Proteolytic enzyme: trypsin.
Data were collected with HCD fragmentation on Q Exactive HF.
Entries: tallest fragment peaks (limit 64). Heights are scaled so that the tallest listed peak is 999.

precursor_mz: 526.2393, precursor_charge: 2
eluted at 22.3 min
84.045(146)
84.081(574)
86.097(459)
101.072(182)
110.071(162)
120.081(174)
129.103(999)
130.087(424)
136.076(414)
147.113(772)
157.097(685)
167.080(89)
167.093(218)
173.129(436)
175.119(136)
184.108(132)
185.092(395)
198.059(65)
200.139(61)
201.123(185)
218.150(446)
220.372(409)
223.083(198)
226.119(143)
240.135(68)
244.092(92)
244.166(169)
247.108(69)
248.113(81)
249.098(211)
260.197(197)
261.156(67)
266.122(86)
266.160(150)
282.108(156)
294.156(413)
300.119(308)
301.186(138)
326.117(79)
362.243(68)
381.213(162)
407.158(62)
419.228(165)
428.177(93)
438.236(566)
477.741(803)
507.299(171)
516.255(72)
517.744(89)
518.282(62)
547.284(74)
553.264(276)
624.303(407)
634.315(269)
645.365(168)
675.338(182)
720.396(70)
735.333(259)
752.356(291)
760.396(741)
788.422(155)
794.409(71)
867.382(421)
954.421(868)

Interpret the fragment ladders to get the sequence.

The 2+ precursor at m/z 526.2393 corresponds to a neutral mass of 1050.464 Da.

Series: y; read from: C-terminus; start: water plus a proton (19.018):
y1 147.113: +128.095 = K
y2 218.150: +71.037 = A
y3 381.213: +163.063 = Y
y4 438.236: +57.023 = G
y5 553.264: +115.028 = D
y6 624.303: +71.039 = A
y7 752.356: +128.053 = Q
y8 867.382: +115.026 = D
y9 954.421: +87.039 = S
Remaining mass between the last y ion and MH+: 97.05 = P

Beginning at a proton (1.007), read the b ions from the N-terminus:
b2 185.092: +184.085 = maybe P + S; order not shown
b3 300.119: +115.027 = D
b4 428.177: +128.058 = Q

matched_peptide = PSDQADGYAK; calculated_mass = 1050.462 Da.

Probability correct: 99%
Fragment assignments:
84.045 → immonium Q-NH3
84.081 → immonium K-NH3
101.072 → immonium Q
129.103 → y1-H2O+
130.087 → y1-NH3+
136.076 → immonium Y
147.113 → y1+
157.097 → a2+
167.080 → b2-H2O+
185.092 → b2+
200.139 → y2-H2O+
201.123 → y2-NH3+
218.150 → y2+
244.092 → int. DQ
282.108 → b3-H2O+
300.119 → b3+
381.213 → y3+
407.158 → int. ADGY
428.177 → b4+
438.236 → y4+
553.264 → y5+
624.303 → y6+
735.333 → y7-NH3+
752.356 → y7+
867.382 → y8+
954.421 → y9+